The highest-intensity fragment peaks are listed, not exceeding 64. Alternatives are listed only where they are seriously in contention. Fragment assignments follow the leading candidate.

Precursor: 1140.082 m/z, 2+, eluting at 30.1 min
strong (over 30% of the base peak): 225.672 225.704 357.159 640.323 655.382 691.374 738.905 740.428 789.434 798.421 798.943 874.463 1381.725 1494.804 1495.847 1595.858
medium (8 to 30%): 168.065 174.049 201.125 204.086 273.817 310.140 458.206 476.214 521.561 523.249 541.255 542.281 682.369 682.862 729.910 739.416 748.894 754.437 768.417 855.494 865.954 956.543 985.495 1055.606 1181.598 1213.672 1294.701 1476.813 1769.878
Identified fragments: 310.14 [y3 +SGF]; 541.26 [b6]; 640.32 [b7 +V]; 768.42 [b8 +K]; 1181.60 [b12]; 1294.70 [b13 +L]; 1381.73 [b14 +S]; 691.37 [b14++]; 1494.80 [b15 +L]; 1595.86 [b16 +T]; 798.42 [b16++]; 1769.88 [b17 +C[Propionamide]]; 985.50 [b19++ +TV]; 523.25 [b6-H2O]; 682.37 [b14-H2O++]; 682.86 [b14-NH3++]; 1476.81 [b15-H2O]; 738.91 [b15-H2O++]; 789.43 [b16-H2O++]; 740.43 [a8]; 476.21 [int(SLTC[Propionamide])]
Matches: {"ESGPGLVKPSQTLSLTC[Propionamide]TVSGF": "90%"}
Mods: propionamide on C17
Molecular formula: C99H163N25O34S
Calculated mass: 2278.1515 Da
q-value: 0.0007
Neutral mass: 2278.149 Da
Stretches of unproven order: E1-L6, P9-T12, T18-V19, S20-F22

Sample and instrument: Proteins were cut into peptides with trypsin. The mass spectrometer used was Orbitrap Exploris 240, with HCD as the fragmentation method.